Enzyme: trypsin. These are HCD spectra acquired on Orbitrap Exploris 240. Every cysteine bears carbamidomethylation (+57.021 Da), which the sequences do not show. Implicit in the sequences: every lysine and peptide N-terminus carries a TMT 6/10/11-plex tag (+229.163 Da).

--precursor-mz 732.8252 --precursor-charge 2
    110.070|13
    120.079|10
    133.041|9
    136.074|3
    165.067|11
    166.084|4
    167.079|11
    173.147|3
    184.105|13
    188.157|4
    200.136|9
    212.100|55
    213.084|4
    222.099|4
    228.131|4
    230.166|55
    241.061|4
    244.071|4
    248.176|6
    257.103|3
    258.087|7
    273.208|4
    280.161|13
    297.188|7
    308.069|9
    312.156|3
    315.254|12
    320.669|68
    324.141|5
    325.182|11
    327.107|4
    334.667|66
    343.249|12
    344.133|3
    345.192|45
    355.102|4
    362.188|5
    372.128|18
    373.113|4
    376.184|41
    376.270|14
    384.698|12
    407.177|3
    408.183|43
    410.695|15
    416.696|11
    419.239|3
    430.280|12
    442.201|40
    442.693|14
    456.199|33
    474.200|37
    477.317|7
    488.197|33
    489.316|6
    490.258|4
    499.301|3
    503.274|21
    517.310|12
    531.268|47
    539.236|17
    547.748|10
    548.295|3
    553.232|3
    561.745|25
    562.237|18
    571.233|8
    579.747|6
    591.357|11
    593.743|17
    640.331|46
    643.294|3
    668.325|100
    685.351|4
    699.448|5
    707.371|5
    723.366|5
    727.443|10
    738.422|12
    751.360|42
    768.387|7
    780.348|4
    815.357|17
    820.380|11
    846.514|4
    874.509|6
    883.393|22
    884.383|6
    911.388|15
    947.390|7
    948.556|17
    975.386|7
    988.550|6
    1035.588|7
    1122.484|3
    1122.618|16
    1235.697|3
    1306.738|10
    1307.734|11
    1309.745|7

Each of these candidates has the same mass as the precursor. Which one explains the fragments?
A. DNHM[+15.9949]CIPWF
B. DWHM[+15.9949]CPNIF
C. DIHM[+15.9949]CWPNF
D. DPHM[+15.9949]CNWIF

Answer: B

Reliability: very strong
Fragment assignments:
mz,ion
166.084,y1
490.258,y4
345.192,b1
531.268,b2
668.325,b3
815.357,b4
408.183,b4(2+)
975.386,b5
488.197,b5(2+)
593.743,b7(2+)
376.184,y3-NH3
751.360,b4-CH4SO
911.388,b5-CH4SO
1122.484,b7-CH4SO
503.274,a2
640.331,a3
947.390,a5
325.182,internal PNI
372.128,internal CPN
110.070,H immonium
120.079,F immonium
133.041,C(cam) immonium
230.166,tag ion
Further peaks fit a co-eluting peptide: ISSPLFNTK (2+), giving y1 376.270, b2 430.280, y2 477.317, b3 517.310, y3 591.357, b5 727.443, y4 738.422, b6 874.509, y6 948.556, b7 988.550, y7 1035.588, y8 1122.618